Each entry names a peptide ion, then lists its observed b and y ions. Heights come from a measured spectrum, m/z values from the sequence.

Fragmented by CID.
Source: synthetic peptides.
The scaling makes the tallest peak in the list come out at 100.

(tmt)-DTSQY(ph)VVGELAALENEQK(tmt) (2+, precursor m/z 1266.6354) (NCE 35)
376.276 : 13 y1
446.245 : 9 b2
504.334 : 13 y2
533.277 : 6 b3
622.856 : 1 y9^2
633.377 : 14 y3
661.335 : 12 b4
747.420 : 38 y4
765.422 : 2 y12^2
876.462 : 56 y5
904.365 : 26 b5
936.471 : 2 y14^2
989.547 : 61 y6
1000.501 : 2 y15^2
1003.434 : 47 b6
1044.017 : 8 y16^2
1060.584 : 70 y7
1094.540 : 3 y17^2
1102.502 : 80 b7
1131.621 : 72 y8
1159.523 : 21 b8
1244.705 : 54 y9
1288.566 : 42 b9
1373.747 : 16 y10
1401.650 : 41 b10
1430.769 : 100 y11
1472.687 : 41 b11
1529.837 : 44 y12
1543.724 : 36 b12
1628.906 : 24 y13
1656.808 : 22 b13
1785.851 : 19 b14
1871.935 : 8 y14
1899.894 : 5 b15

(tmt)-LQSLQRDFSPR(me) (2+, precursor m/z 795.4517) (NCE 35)
286.187 : 3 y2
343.254 : 6 b1
373.219 : 1 y3
471.313 : 4 b2
478.298 : 1 b6^2
520.288 : 90 y4
535.811 : 6 b7^2
558.345 : 4 b3
560.299 : 2 y9^2
609.346 : 2 b8^2
624.328 : 2 y10^2
635.315 : 9 y5
652.862 : 3 b9^2
671.429 : 4 b4
701.388 : 5 b10^2
799.488 : 2 b5
955.589 : 6 b6
1032.558 : 2 y8
1070.616 : 100 b7
1119.591 : 2 y9
1217.684 : 3 b8
1247.649 : 2 y10
1304.716 : 9 b9
1401.769 : 3 b10

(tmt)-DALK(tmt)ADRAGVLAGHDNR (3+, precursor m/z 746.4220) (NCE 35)
289.162 : 17 y2
345.197 : 3 b1
536.824 : 7 b6^2
583.313 : 15 y11^2
598.269 : 1 y5
614.874 : 4 b7^2
650.393 : 7 b8^2
669.306 : 1 y6
676.345 : 1 y13^2
678.904 : 1 b9^2
728.438 : 6 b10^2
782.390 : 1 y7
784.980 : 4 b11^2
820.498 : 4 b12^2
849.009 : 4 b13^2
886.576 : 1 b4
917.539 : 7 b14^2
938.480 : 4 y9
947.034 : 7 y16^2
957.613 : 1 b5
975.052 : 100 b15^2
1009.517 : 3 y10
1032.073 : 6 b16^2
1072.640 : 12 b6
1165.619 : 1 y11

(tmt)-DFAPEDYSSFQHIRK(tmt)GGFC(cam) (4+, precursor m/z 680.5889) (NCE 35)
345.197 : 4 b1
477.263 : 10 y6^2
492.266 : 8 b2
493.601 : 5 y10^3
522.612 : 10 y11^3
551.622 : 17 y12^3
563.303 : 62 b3
602.335 : 22 y8^2
605.977 : 26 y13^3
641.646 : 5 b14^3
644.319 : 25 y14^3
660.355 : 11 b4
666.364 : 20 y9^2
687.333 : 1 y15^3
719.684 : 24 y16^3
739.898 : 37 y10^2
743.363 : 3 y17^3
760.732 : 3 b15^3
779.739 : 3 b16^3
783.414 : 76 y11^2
789.398 : 14 b5
797.418 : 2 y5
798.746 : 3 b17^3
827.373 : 100 b12^2
847.769 : 7 b18^3
883.915 : 4 b13^2
904.425 : 45 b6
908.462 : 27 y13^2
965.975 : 32 y14^2
1030.496 : 8 y15^2
1067.488 : 4 b7
1079.023 : 4 y16^2
1154.520 : 1 b8
1203.662 : 1 y8

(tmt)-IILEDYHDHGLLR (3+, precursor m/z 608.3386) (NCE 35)
175.119 : 1 y1
288.203 : 1 y2
298.187 : 2 y5^2
343.254 : 3 b1
355.701 : 2 y6^2
401.287 : 2 y3
424.230 : 13 y7^2
456.338 : 5 b2
458.309 : 14 y4
505.762 : 100 y8^2
557.311 : 7 b7^2
563.275 : 15 y9^2
569.422 : 7 b3
595.367 : 44 y5
614.824 : 4 b8^2
683.354 : 6 b9^2
684.339 : 3 y11^2
698.465 : 14 b4
710.394 : 33 y6
711.864 : 18 b10^2
740.881 : 7 y12^2
768.406 : 9 b11^2
813.492 : 82 b5
824.948 : 14 b12^2
847.453 : 5 y7
976.555 : 20 b6
1228.641 : 2 b8

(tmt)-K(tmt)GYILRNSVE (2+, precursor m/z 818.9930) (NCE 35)
517.344 : 17 b5^2
525.783 : 2 y9^2
587.428 : 60 b1
595.395 : 25 b6^2
604.305 : 29 y5
644.450 : 39 b2
652.416 : 24 b7^2
695.932 : 96 b8^2
717.389 : 18 y6
745.466 : 100 b9^2
807.513 : 11 b3
830.473 : 6 y7
920.597 : 19 b4
993.536 : 6 y8
1033.681 : 24 b5
1050.558 : 51 y9
1189.782 : 1 b6
1303.825 : 2 b7
1390.857 : 2 b8
1489.926 : 2 b9